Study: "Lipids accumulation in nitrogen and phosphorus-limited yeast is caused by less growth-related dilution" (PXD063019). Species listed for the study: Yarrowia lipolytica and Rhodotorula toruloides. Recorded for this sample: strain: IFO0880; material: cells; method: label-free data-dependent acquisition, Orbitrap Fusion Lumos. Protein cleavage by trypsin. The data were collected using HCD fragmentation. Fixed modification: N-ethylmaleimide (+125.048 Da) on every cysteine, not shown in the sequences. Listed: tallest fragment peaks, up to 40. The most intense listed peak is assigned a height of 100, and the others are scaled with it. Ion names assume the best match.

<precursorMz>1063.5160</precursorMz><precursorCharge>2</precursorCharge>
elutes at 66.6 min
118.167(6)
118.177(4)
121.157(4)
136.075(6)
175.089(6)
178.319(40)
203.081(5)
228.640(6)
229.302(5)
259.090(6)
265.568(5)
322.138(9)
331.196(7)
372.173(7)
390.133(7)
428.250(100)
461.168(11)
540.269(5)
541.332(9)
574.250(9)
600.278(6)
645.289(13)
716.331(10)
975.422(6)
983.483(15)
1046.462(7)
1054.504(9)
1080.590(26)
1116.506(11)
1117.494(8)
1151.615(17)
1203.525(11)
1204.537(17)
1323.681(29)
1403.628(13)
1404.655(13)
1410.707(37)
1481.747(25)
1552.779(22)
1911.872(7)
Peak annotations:
- 331.196: y3
- 428.250: y4
- 541.332: y5
- 1080.590: y10
- 1151.615: y11
- 1323.681: y13
- 1410.707: y14
- 1481.747: y15
- 1552.779: y16
- 203.081: b2
- 461.168: b4
- 574.250: b5
- 645.289: b6
- 716.331: b7
- 975.422: b10
- 175.089: a2
- 1054.504: precursor-18^2
- 259.090: internal EE
- 372.173: internal EEL
- 390.133: internal MEE
Call: AMEELAASGDAPELAELPPSK (prob. 0.99)
Modified residues: none; Elemental formula: C91H148N22O34S; Calculated monoisotopic mass: 2125.0249 Da; Error: -3.5 ppm; Backbone bonds with an ion: 11 of 20; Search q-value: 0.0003; Residues the ladder does not order: A1-M2, G9-D10, P12-E16, P19-K21